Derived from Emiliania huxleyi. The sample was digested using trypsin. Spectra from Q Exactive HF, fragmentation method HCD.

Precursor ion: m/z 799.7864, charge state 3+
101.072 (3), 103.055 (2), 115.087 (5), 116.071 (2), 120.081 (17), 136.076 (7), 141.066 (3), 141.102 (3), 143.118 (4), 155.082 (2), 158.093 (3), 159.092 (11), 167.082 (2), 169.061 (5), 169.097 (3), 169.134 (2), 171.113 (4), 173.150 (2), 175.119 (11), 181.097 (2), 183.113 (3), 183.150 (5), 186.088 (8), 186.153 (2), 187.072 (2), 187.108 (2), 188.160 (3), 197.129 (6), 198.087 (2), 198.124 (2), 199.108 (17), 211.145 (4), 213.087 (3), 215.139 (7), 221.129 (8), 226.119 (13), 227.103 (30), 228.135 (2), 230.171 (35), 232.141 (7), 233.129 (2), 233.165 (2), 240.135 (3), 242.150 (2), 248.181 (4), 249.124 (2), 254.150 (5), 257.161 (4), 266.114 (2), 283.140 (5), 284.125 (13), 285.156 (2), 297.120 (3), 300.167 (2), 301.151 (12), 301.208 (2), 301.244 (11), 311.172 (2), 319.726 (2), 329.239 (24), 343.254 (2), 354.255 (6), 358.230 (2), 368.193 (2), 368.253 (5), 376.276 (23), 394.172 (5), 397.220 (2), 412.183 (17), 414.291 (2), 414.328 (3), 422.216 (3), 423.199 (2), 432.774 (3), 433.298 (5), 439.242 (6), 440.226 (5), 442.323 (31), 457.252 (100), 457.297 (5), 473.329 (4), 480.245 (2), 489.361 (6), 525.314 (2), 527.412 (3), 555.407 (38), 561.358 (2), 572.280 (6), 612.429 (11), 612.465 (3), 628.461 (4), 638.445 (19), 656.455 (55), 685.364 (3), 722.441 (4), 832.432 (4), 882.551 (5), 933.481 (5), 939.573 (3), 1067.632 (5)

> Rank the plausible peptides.
[TMT6plex]-VLLTPEGQLGGGLTFLDPQGR [confident, 99%]

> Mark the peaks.
101.07 = immonium Q; 120.08 = immonium F; 143.12 = internal LG-CO; 158.09 = y1-NH3; 169.06 = internal EG-H2O; 171.11 = internal LG; 175.12 = y1; 181.10 = internal TP-H2O; 186.09 = internal GQ; 187.07 = internal EG; 197.13 = internal LT-H2O; 198.12 = internal PQ-CO; 199.11 = internal TP; 213.09 = internal DP; 215.14 = internal LT; 221.13 = internal TF-CO; 226.12 = internal PQ; 227.10 = internal PE; 228.14 = internal LGG; 230.17 = tag ion; 232.14 = y2; 242.15 = internal QL; 249.12 = internal TF; 266.11 = internal PEG-H2O; 283.14 = internal PQG; 284.13 = internal PEG; 285.16 = internal LGGG; 301.24 = a1; 329.24 = b1; 412.18 = internal PEGQ; 414.33 = a2; 439.24 = y4-H2O; 440.23 = y4-NH3; 442.32 = b2; 457.25 = y4; 527.41 = a3; 555.41 = b3; 572.28 = y5; 628.46 = a4; 638.45 = b4-H2O; 656.46 = b4; 685.36 = y6; 832.43 = y7; 882.55 = b6; 933.48 = y8; 939.57 = b7; 1067.63 = b8

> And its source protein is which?
F-actin-capping protein subunit alpha (EMIHUDRAFT_111466, R1FKR8), residues 76 to 96.

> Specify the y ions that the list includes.
y1, y2, y4, y5, y6, y7 and y8.

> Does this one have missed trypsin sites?
No site was missed.